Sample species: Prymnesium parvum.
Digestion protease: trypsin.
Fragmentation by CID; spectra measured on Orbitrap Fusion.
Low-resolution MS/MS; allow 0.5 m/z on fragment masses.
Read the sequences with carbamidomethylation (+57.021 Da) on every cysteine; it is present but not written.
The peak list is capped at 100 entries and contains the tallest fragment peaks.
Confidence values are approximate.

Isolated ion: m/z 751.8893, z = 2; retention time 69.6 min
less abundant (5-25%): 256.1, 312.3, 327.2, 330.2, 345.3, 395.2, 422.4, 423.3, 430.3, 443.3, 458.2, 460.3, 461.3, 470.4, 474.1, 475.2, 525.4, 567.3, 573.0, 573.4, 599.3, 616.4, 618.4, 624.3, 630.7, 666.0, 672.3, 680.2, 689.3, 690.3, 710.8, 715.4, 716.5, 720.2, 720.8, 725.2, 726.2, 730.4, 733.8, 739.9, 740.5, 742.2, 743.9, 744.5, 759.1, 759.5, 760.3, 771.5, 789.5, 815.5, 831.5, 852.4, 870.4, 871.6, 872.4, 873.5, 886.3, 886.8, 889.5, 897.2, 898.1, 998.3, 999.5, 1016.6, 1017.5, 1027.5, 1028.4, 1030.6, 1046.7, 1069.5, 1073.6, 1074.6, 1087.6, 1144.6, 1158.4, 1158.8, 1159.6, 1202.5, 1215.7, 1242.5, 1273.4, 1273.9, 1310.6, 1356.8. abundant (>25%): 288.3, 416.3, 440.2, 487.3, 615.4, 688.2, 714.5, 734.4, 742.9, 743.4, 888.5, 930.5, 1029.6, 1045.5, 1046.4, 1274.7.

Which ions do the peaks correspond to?
288.3: y2 +LR
416.3: y3 +Q
487.3: y4 +A
615.4: y5 +Q
714.5: y6 +V
815.5: y7 +T
930.5: y8 +D
1045.5: y9 +D
1158.8: y10 +I
666.0: y12++ +AT
345.3: b4
458.2: b5 +I
573.4: b6 +D
789.5: b8 +DT
888.5: b9 +V
1016.6: b10 +Q
1087.6: b11 +A
1215.7: b12 +Q
1027.5: y9-H2O
327.2: b4-H2O
440.2: b5-H2O
771.5: b8-H2O
870.4: b9-H2O
999.5: b10-NH3
1069.5: b11-H2O
1310.6: b13-H2O
430.3: a5
742.9: parent-H2O++
616.4: y5 M+1
715.4: y6 M+1
871.6: b9-H2O M+1
889.5: b9 M+1
1017.5: b10 M+1
1046.4: y9 M+1
1159.6: y10 M+1

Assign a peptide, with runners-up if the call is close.
1) ATATIDDTVQAQLR [99%]

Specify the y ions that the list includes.
y2, y3, y4, y5, y6, y7, y8, y9, y10 and y12.

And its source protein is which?
phenylalanine--tRNA ligase (AB1Y20_001327, A0AB34KAJ1), residues 210 to 223.

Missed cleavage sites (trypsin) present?
No site was missed.